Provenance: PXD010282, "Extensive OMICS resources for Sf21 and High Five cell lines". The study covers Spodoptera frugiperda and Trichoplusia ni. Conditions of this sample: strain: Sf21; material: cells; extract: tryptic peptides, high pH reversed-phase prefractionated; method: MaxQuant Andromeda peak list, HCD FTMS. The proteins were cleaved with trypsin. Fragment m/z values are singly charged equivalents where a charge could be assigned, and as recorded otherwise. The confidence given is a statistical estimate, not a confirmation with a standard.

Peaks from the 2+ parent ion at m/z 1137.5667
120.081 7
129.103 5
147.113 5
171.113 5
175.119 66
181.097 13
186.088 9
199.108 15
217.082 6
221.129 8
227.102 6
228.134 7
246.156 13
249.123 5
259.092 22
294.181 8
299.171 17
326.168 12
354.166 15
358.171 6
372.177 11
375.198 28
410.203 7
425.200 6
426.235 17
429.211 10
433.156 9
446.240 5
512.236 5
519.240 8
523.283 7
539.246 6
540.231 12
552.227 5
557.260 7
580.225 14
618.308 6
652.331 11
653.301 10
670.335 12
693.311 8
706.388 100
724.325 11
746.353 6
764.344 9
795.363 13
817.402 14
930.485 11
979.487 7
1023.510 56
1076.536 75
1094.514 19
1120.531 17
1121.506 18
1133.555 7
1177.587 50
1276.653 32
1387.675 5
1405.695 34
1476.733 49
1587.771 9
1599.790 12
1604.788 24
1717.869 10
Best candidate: EEIANLQAEVTPALAAYDEAR
Confidence: firm, 99%
Elemental formula: C98H156N26O36
Precursor mass error: +0.6 ppm
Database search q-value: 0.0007
Observed mass: 2273.119 Da
Peak annotations:
y10: 1076.536
y1: 175.119
y11: 1177.587
y14: 1476.733
y13: 1405.695
y12: 1276.653
y3: 375.198
y15: 1604.788
b2: 259.092
int IAN: 299.171
b3-H2O: 354.166
int TP: 199.108
y7: 795.363
int TP-H2O: 181.097
y2: 246.156
b5-NH3: 540.231
b6: 670.335
b6-H2O: 652.331
y6: 724.325
b3: 372.177
y16: 1717.869
y15-NH3: 1587.771
int AN: 186.088
int NL: 228.134
y9: 979.487
b5: 557.260
y3-NH3: 358.171
b5-H2O: 539.246
b4-H2O: 425.200
int TP-CO: 171.113
y13-H2O: 1387.675